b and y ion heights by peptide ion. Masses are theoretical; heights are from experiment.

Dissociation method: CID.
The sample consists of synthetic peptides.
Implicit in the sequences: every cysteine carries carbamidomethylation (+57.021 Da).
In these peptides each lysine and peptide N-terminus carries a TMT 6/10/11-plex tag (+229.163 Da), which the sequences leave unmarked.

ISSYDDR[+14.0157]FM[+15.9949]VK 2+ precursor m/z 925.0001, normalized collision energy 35
343.254:11.0 = b1;
376.276:14.0 = y1;
430.286:7.0 = b2;
470.286:9.0 = y5^2;
475.344:7.0 = y2;
517.318:3.0 = b3;
527.799:25.0 = y6^2;
614.314:1.0 = b8^2;
622.380:4.0 = y3;
666.845:1.0 = y8^2;
680.382:7.0 = b4;
687.832:4.0 = b9^2;
737.366:7.0 = b10^2;
753.877:5.0 = y10^2;
769.448:6.0 = y4;
795.409:100.0 = b5;
910.436:84.0 = b6;
939.565:45.0 = y5;
1054.592:50.0 = y6;
1080.552:4.0 = b7;
1169.619:3.0 = y7;
1227.621:4.0 = b8;
1332.682:1.0 = y8;
1374.656:4.0 = b9;
1419.714:3.0 = y9;
1473.724:10.0 = b10;
1506.746:9.0 = y10

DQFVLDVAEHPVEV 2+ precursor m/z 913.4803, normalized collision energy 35
345.197:3.0 = b1;
440.232:4.0 = y8^2;
443.250:13.0 = y4;
473.256:10.0 = b2;
580.309:5.0 = y5;
603.822:1.0 = y11^2;
620.324:6.0 = b3;
677.356:3.0 = y12^2;
692.359:51.0 = b10^2;
709.352:5.0 = y6;
719.393:14.0 = b4;
740.885:16.0 = b11^2;
741.385:20.0 = y13^2;
780.389:7.0 = y7;
790.420:27.0 = b12^2;
832.477:12.0 = b5;
854.941:100.0 = b13^2;
879.457:17.0 = y8;
947.504:43.0 = b6;
994.484:2.0 = y9;
1046.572:15.0 = b7;
1107.568:4.0 = y10;
1117.609:14.0 = b8;
1206.636:2.0 = y11;
1246.652:52.0 = b9;
1383.711:32.0 = b10;
1480.763:1.0 = b11;
1481.763:2.0 = y13

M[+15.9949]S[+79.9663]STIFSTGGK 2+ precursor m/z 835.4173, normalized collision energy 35
376.276:33.0 = y1;
377.206:18.0 = b1;
413.237:1.0 = y6^2;
433.297:7.0 = y2;
469.779:2.0 = y7^2;
490.319:34.0 = y3;
544.204:13.0 = b2;
563.819:2.0 = y9^2;
591.366:39.0 = y4;
631.236:3.0 = b3;
678.398:63.0 = y5;
732.284:87.0 = b4;
825.467:77.0 = y6;
845.368:3.0 = b5;
938.551:42.0 = y7;
992.436:26.0 = b6;
1039.599:39.0 = y8;
1079.468:6.0 = b7;
1126.631:100.0 = y9;
1180.516:4.0 = b8;
1237.537:4.0 = b9;
1293.629:15.0 = y10;
1294.559:10.0 = b10

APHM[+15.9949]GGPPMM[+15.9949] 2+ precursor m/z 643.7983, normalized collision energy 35
297.094:1.0 = y2;
301.207:10.0 = b1;
370.192:1.0 = b5^2;
394.146:11.0 = y3;
398.260:2.0 = b2;
398.702:13.0 = b6^2;
445.172:1.0 = y8^2;
447.229:12.0 = b7^2;
491.199:69.0 = y4;
493.698:2.0 = y9^2;
495.755:11.0 = b8^2;
535.319:28.0 = b3;
548.221:12.0 = y5;
561.275:100.0 = b9^2;
605.242:10.0 = y6;
682.354:14.0 = b4;
739.376:9.0 = b5;
752.278:13.0 = y7;
796.397:61.0 = b6;
889.336:2.0 = y8;
893.450:8.0 = b7;
986.389:13.0 = y9;
990.503:1.0 = b8;
1121.543:5.0 = b9

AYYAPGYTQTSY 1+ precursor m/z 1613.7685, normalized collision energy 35
464.271:7.0 = b2;
599.267:14.0 = y5;
627.334:46.0 = b3;
698.371:99.0 = b4;
795.424:3.0 = b5;
852.445:12.0 = b6;
916.405:100.0 = y8;
987.442:43.0 = y9;
1015.509:45.0 = b7;
1116.556:26.0 = b8;
1150.505:3.0 = y10;
1244.615:33.0 = b9;
1313.568:6.0 = y11;
1345.663:36.0 = b10;
1432.695:35.0 = b11

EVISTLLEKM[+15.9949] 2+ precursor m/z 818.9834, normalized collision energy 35
359.213:22.7 = b1;
458.281:29.3 = b2;
523.311:12.0 = y2;
571.365:37.3 = b3;
652.354:9.3 = y3;
658.397:14.7 = b4;
736.460:100.0 = b9^2;
759.445:12.0 = b5;
765.438:24.0 = y4;
872.529:21.3 = b6;
878.522:8.0 = y5;
979.570:8.0 = y6;
985.613:21.3 = b7;
1066.602:24.0 = y7;
1114.656:28.0 = b8;
1179.686:16.0 = y8;
1278.754:9.3 = y9

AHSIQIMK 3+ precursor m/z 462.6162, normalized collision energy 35
219.637:2.0 = b2^2;
254.162:7.0 = y2^2;
263.153:4.0 = b3^2;
301.207:3.0 = b1;
310.704:10.0 = y3^2;
319.695:5.0 = b4^2;
374.733:18.0 = y4^2;
376.276:49.0 = y1;
383.724:100.0 = b5^2;
431.275:8.0 = y5^2;
438.266:19.0 = b2;
440.266:68.0 = b6^2;
474.791:3.0 = y6^2;
505.786:23.0 = b7^2;
507.316:65.0 = y2;
525.298:13.0 = b3;
543.321:8.0 = y7^2;
620.400:36.0 = y3;
638.382:28.0 = b4;
748.459:5.0 = y4;
766.441:5.0 = b5

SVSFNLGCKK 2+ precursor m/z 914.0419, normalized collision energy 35
317.202:19.0 = b1;
376.276:19.0 = y1;
416.271:22.0 = b2;
503.303:34.0 = b3;
532.339:8.0 = y5^2;
589.360:19.0 = y6^2;
650.371:21.0 = b4;
662.894:16.0 = y7^2;
706.410:35.0 = y8^2;
726.408:15.0 = b9^2;
733.534:24.0 = y2;
755.944:43.0 = y9^2;
764.414:69.0 = b5;
877.498:60.0 = b6;
893.564:17.0 = y3;
934.520:13.0 = b7;
950.586:100.0 = y4;
1063.670:47.0 = y5;
1094.550:11.0 = b8;
1177.713:62.0 = y6;
1324.781:35.0 = y7;
1411.813:78.0 = y8;
1451.808:20.0 = b9;
1510.882:22.0 = y9

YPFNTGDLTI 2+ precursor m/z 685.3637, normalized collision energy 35
233.150:4.0 = y2;
393.234:7.0 = b1;
518.282:2.0 = y5;
619.330:100.0 = y6;
637.355:6.0 = b3;
733.373:2.0 = y7;
751.398:4.0 = b4;
852.445:2.0 = b5;
977.494:5.0 = y9;
1024.494:8.0 = b7;
1137.578:13.0 = b8